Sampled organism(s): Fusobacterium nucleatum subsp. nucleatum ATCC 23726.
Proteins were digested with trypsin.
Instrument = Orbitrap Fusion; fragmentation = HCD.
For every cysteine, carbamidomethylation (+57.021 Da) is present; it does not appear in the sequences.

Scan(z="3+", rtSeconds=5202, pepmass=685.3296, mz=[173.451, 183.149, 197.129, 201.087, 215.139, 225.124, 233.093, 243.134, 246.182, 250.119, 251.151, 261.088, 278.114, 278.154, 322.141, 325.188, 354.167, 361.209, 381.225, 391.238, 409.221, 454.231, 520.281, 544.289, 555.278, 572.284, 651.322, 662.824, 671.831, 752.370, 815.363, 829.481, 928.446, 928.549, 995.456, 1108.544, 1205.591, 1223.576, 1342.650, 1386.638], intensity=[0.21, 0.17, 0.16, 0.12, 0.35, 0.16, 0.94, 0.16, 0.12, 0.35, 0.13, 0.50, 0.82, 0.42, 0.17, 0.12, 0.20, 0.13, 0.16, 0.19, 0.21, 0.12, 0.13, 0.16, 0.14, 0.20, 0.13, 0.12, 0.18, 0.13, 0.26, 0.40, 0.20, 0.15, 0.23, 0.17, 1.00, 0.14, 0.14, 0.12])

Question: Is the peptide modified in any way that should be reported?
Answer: No.

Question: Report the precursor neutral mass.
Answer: 2052.967 Da = 3 × (m/z − 1.00728).

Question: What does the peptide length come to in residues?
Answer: The peptide has 17 residues.

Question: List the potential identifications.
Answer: YNYGTIHPINETMELMK [0.99]

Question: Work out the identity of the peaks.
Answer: 1205.591 (y10), 278.114 (b2), 261.088 (b2-NH3), 278.154 (y2), 215.139 (internal TI), 250.119 (a2), 995.456 (y8), 409.221 (internal GTIH), 391.238 (y3), 671.831 (y11++), 322.141 (internal YGT), 1108.544 (y9), 225.124 (internal EL-H2O), 197.129 (internal TI-H2O), 243.134 (internal EL), 555.278 (internal PINET), 1342.650 (y11), 651.322 (y5), 251.151 (internal IH), 752.370 (y6), 520.281 (y4), 1386.638 (b12-NH3), 325.188 (internal PIN), 662.824 (y11-H2O++), 454.231 (internal PINE)

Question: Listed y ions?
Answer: y2, y3, y4, y5, y6, y8, y9, y10 and y11.

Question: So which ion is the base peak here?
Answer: m/z 1205.591 = y10; the last 10 residues (PINETMELMK), charge 1+.

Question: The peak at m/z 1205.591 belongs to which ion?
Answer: The peak at m/z 1205.591 is the ion y10, which here means the last 10 residues (PINETMELMK), charge 1+.

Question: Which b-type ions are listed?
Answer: b2.